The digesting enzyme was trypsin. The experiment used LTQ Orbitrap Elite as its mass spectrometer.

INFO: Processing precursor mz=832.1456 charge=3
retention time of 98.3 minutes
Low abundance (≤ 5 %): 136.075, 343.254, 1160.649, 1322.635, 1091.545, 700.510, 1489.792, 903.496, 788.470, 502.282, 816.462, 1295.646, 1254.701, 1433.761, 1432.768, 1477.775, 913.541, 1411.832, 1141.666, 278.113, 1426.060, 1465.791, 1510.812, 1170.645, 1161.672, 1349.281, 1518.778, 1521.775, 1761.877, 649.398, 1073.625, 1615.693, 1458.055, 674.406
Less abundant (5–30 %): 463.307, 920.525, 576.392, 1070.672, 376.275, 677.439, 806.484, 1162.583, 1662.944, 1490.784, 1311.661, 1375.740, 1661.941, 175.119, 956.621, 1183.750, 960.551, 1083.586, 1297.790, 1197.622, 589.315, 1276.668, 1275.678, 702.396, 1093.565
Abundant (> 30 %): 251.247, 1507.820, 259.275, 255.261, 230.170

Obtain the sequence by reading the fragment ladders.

The precursor ion (m/z 832.1456, charge 3+) has a neutral mass of 2493.415 Da.

Beginning at water plus a proton (19.018), read the y ions from the C-terminus:
y1 376.275: +357.257 = K(+229.16)
y2 463.307: +87.032 = S
y3 576.392: +113.085 = L/I
y4 677.439: +101.047 = T
y5 806.484: +129.045 = E
y6 920.525: +114.041 = N
y7 1083.586: +163.061 = Y
y8 1197.622: +114.036 = N
y9 1311.661: +114.039 = N
MH+ exceeds the last y ion by 1182.76, corresponding to a gap (residues unknown)

For the b series, read from the N-terminus and start from a proton (1.007):
b1 343.254: +342.247 = L/I with the terminal +229.16
b2 700.510: +357.256 = K(+229.16)
b4 956.621: +256.111 = possibly Q + Q
b5 1070.672: +114.051 = N
b6 1183.750: +113.078 = L/I
b7 1297.790: +114.040 = N
b8 1411.832: +114.042 = N

Partial sequence: (tmt)-LK(tmt)[gap 256.111]NLNNYNETLSK(tmt). Any L could be I.

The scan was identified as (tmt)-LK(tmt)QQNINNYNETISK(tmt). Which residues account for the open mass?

256.111 = QQ (calculated 256.117)
The whole peptide comes to 2493.416 Da, against 2493.415 measured.

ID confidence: 99%
Identified fragments:
mz,ion
376.275,y(1)
463.307,y(2)
576.392,y(3)
677.439,y(4)
806.484,y(5)
920.525,y(6)
1083.586,y(7)
1197.622,y(8)
1311.661,y(9)
343.254,b(1)
700.510,b(2)
956.621,b(4)
1070.672,b(5)
1183.750,b(6)
1297.790,b(7)
649.398,b(7)^2
1411.832,b(8)
788.470,y(5)-H2O
903.496,y(6)-NH3
1521.775,y(11)-NH3
136.075,imm. Y
230.170,cleaved tag